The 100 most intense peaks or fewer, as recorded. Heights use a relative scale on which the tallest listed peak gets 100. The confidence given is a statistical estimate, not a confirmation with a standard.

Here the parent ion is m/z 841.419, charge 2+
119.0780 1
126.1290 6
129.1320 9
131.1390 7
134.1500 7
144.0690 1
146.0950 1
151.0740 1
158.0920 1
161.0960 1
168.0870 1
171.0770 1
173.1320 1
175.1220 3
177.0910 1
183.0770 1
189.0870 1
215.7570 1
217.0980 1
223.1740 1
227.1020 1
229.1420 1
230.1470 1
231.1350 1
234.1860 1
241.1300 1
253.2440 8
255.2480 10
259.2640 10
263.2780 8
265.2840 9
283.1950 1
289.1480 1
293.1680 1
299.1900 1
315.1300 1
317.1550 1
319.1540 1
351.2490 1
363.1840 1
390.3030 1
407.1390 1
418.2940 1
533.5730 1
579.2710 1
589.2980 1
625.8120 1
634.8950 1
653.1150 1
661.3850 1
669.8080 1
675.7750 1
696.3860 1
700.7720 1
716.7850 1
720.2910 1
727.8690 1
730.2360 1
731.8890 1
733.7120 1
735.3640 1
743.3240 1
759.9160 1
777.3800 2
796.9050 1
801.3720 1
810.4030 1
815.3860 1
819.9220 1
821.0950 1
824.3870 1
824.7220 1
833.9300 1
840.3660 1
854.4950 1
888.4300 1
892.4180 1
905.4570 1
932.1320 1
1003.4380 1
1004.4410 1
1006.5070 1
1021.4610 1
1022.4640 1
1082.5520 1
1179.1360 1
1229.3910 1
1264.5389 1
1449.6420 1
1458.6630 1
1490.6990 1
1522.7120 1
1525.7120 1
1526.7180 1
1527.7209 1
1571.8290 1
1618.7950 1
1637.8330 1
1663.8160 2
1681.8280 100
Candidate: [+304.2071]-IQDEDTSGTQQR (about even, 60%); alternatively another sequence or form (about even, 40%)
Assigned peaks:
| m/z | ion |
|---|---|
| 1681.8280 | p |
| 129.1320 | reporter |
| 131.1390 | reporter |
| 134.1500 | reporter |
| 126.1290 | reporter |
| 175.1220 | y1 |
| 777.3800 | y7 |
| 661.3850 | b3 |
| 418.2940 | b1 |
| 892.4180 | y8 |
| 1021.4610 | y9 |
| 158.0920 | y1-NH3 |
| 1022.4640 | y9 isotope |
| 1264.5389 | y11 |
| 589.2980 | y5 |
| 905.4570 | b5 |
| 1006.5070 | b6 |
| 888.4300 | b5-NH3 |
| 1003.4380 | y9-H2O |
| 1004.4410 | y9-H2O isotope |
| 1490.6990 | b11-NH3 |
| 390.3030 | a1 |

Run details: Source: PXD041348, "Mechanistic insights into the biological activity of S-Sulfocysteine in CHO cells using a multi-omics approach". Source organism: Cricetulus griseus. Sample details: run type: fraction series; strain: CHO-K1 GS; material: cells; extract: tryptic peptides, high pH reversed-phase fraction; fraction: fraction 1. Enzyme used for proteolysis: trypsin. For these measurements the instrument was timsTOF Pro.